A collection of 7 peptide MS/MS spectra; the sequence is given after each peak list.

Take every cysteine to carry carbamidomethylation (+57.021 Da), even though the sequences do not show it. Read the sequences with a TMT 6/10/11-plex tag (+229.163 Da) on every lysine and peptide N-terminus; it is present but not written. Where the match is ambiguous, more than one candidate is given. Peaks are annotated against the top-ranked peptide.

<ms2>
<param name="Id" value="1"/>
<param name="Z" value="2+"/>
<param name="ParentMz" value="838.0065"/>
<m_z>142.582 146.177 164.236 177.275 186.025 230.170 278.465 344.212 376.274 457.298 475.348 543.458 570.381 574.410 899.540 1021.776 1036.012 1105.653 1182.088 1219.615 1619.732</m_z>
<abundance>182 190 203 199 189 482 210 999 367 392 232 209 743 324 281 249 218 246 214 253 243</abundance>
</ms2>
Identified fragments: 376.274: y1 +K, 475.348: y2 +V, 574.410: y3 +V, 344.212: b1 +N, 457.298: b2 +I, 570.381: b3 +L, 899.540: b6 +LSE, 230.170: whole tag
Peptide call: NILLSESDVVK
How sure: 99%
Calculated monoisotopic mass: 1673.9969 Da
Species: Homo sapiens

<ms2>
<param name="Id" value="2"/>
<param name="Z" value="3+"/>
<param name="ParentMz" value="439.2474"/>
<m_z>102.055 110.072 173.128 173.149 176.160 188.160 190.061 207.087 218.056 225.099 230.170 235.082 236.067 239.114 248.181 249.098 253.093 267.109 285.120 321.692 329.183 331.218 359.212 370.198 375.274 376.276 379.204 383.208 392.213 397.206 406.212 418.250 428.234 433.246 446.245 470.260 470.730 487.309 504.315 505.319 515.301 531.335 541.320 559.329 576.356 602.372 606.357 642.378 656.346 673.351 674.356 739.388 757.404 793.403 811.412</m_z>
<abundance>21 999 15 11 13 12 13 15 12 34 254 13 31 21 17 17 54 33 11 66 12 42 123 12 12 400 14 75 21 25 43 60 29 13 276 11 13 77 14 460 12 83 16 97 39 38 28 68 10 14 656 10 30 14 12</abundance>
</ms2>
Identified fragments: 376.276: y1 +K, 505.319: y2 +E, 642.378: y3 +H, 321.692: y3++, 757.404: y4 +D, 379.204: y4++, 359.212: b1 +E, 446.245: b2 +S, 559.329: b3 +I, 674.356: b4 +D, 811.412: b5 +H, 406.212: b5++, 470.730: b6++ +E, 487.309: y2-H2O, 739.388: y4-H2O, 370.198: y4-H2O++, 470.260: y6-H2O++, 428.234: b2-H2O, 541.320: b3-H2O, 656.346: b4-H2O, 793.403: b5-H2O, 397.206: b5-H2O++, 331.218: a1, 418.250: a2, 531.335: a3, 433.246: precursor-H2O+++, 225.099: internal DH-CO, 239.114: internal HE-CO, 249.098: internal HE-H2O, 253.093: internal DH, 267.109: internal HE, 102.055: imm E, 110.072: imm H, 230.170: whole tag
Peptide call: ESIDHEK
How sure: 99%
Calculated monoisotopic mass: 1314.7185 Da
Species: Homo sapiens

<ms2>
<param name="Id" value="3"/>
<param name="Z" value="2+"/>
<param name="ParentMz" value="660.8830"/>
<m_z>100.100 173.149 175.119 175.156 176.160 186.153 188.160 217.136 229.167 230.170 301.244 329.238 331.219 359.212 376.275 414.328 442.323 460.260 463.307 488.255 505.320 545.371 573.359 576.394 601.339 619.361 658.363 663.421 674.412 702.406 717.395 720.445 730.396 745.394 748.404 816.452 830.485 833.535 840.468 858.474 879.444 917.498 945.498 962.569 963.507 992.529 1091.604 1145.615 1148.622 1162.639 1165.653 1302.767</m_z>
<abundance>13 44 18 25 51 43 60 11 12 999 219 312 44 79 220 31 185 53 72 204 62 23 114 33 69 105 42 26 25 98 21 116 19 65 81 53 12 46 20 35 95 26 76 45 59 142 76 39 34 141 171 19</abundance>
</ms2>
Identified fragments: 376.275: y1 +K, 505.320: y2 +E, 619.361: y3 +N, 748.404: y4 +E, 879.444: y5 +M, 992.529: y6 +L, 329.238: b1 +V, 442.323: b2 +L, 573.359: b3 +M, 702.406: b4 +E, 816.452: b5 +N, 945.498: b6 +E, 730.396: y4-H2O, 488.255: y6-NH3++, 301.244: a1, 414.328: a2, 545.371: a3, 674.412: a4, 917.498: a6, 230.170: whole tag
Peptide call: VLMENEK
How sure: 99%
Calculated monoisotopic mass: 1319.7525 Da
Species: Homo sapiens

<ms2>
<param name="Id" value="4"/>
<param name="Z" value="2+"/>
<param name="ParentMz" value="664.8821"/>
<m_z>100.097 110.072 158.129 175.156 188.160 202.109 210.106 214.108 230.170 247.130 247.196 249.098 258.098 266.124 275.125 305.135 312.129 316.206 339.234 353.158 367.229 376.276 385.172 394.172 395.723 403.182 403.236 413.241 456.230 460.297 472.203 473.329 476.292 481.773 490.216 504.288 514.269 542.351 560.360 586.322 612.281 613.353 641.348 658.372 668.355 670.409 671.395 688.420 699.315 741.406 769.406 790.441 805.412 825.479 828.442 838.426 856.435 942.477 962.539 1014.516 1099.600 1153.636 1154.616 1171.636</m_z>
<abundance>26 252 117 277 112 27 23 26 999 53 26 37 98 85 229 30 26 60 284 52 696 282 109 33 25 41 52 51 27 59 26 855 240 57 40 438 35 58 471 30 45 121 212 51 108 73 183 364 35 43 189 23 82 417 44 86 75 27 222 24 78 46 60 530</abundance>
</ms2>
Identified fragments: 376.276: y1 +K, 473.329: y2 +P, 560.360: y3 +S, 688.420: y4 +Q, 825.479: y5 +H, 413.241: y5++, 962.539: y6 +H, 481.773: y6++, 367.229: b1 +H, 504.288: b2 +H, 641.348: b3 +H, 769.406: b4 +Q, 856.435: b5 +S, 542.351: y3-H2O, 670.409: y4-H2O, 671.395: y4-NH3, 838.426: b5-H2O, 339.234: a1, 476.292: a2, 613.353: a3, 741.406: a4, 828.442: a5, 247.130: internal HH-CO, 266.124: internal HQ, 275.125: internal HH, 353.158: internal HQS, 403.182: internal HHQ, 490.216: internal HHQS, 110.072: imm H, 230.170: whole tag
Peptide call: HHHQSPK
How sure: 99%
Calculated monoisotopic mass: 1327.7515 Da
Species: Homo sapiens

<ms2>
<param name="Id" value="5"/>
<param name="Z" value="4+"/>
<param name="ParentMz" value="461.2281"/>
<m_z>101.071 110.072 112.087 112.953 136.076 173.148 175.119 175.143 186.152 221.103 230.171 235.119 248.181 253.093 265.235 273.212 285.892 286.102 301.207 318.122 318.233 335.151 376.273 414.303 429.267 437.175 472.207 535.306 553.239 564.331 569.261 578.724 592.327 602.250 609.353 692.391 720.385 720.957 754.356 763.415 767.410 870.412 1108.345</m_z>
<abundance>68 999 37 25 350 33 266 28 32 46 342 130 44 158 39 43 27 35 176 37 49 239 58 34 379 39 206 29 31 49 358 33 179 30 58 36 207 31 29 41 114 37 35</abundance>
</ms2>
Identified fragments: 175.119: y1 +R, 335.151: y2 +C, 472.207: y3 +H, 569.261: y4 +P, 870.412: y7 +TSL, 301.207: b1 +A, 429.267: b2 +Q, 592.327: b3 +Y, 720.385: b4 +Q, 318.122: y2-NH3, 553.239: y9-NH3++, 273.212: a1, 564.331: a3, 692.391: a4, 235.119: internal PH, 253.093: internal HD, 101.071: imm Q, 110.072: imm H, 112.087: imm R-NH3, 136.076: imm Y, 230.171: whole tag
Peptide call: AQYQHDTSLPHCR
How sure: 99%
Calculated monoisotopic mass: 1840.8842 Da
Species: Homo sapiens

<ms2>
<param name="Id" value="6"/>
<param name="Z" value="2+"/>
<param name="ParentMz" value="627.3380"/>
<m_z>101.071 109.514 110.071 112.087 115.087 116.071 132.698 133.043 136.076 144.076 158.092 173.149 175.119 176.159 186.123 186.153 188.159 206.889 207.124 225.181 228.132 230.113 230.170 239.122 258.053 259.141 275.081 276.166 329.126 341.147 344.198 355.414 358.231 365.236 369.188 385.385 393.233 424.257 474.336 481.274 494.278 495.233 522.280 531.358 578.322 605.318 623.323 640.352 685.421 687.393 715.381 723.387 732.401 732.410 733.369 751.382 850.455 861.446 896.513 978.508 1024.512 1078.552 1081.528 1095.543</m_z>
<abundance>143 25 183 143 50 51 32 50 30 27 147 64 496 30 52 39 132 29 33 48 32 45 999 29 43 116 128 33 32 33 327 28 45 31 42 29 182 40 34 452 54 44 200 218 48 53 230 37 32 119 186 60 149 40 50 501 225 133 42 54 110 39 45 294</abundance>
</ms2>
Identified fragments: 175.119: y1 +R, 276.166: y2 +T, 732.401: y6, 861.446: y7 +E, 393.233: b1 +Y, 522.280: b2 +E, 623.323: b3 +T, 751.382: b4 +Q, 850.455: b5 +V, 978.508: b6 +Q, 158.092: y1-NH3, 259.141: y2-NH3, 605.318: b3-H2O, 733.369: b4-H2O, 365.236: a1, 494.278: a2, 723.387: a4, 101.071: imm Q, 112.087: imm R-NH3, 136.076: imm Y, 230.170: whole tag
Peptide call: YETQVQTR
How sure: 99%
Calculated monoisotopic mass: 1252.6615 Da
Species: Homo sapiens

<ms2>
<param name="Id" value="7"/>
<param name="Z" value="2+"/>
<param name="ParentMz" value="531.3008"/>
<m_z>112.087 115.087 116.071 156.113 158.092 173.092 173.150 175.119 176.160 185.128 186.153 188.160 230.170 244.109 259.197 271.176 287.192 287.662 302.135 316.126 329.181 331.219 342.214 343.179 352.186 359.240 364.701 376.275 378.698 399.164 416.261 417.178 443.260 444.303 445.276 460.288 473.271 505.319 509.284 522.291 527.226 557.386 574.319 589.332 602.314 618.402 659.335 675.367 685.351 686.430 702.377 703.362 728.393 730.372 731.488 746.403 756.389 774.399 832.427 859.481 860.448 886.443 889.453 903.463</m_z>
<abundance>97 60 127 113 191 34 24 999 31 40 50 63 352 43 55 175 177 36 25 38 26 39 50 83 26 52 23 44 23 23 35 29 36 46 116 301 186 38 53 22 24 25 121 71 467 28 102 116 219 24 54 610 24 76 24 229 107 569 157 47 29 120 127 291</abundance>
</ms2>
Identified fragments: 175.119: y1 +R, 359.240: y3 +AI, 460.288: y4 +T, 589.332: y5 +E, 287.192: b1 +G, 473.271: b2 +W, 602.314: b3 +E, 703.362: b4 +T, 774.399: b5 +A, 158.092: y1-NH3, 271.176: y2-NH3, 342.214: y3-NH3, 443.260: y4-NH3, 685.351: b4-H2O, 756.389: b5-H2O, 259.197: a1, 445.276: a2, 574.319: a3, 675.367: a4, 746.403: a5, 522.291: precursor-H2O++, 173.092: internal TA, 185.128: internal AI, 302.135: internal ETA, 399.164: internal WET-H2O, 417.178: internal WET, 112.087: imm R-NH3, 230.170: whole tag
Peptide call: GWETAIR
How sure: 98%
Calculated monoisotopic mass: 1060.5868 Da
Species: Homo sapiens

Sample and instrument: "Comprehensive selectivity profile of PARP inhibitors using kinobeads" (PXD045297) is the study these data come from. Sample organism: Homo sapiens. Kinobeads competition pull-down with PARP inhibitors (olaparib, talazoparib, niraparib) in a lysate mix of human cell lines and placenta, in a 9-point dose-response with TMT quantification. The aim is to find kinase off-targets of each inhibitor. The protease used was trypsin.